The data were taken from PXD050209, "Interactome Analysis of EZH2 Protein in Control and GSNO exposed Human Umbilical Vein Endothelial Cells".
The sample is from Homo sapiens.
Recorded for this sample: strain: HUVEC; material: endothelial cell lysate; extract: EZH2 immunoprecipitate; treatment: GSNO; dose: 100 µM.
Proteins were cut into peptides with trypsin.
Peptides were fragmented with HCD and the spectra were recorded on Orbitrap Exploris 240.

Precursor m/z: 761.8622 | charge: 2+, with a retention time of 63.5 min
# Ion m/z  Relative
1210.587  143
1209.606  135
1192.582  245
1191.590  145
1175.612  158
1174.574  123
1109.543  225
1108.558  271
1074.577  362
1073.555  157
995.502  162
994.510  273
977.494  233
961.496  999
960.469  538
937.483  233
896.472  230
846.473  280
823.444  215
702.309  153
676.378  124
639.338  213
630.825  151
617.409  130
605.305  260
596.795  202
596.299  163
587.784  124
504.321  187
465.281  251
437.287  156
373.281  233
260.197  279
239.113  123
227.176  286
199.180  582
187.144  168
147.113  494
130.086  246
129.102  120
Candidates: not identified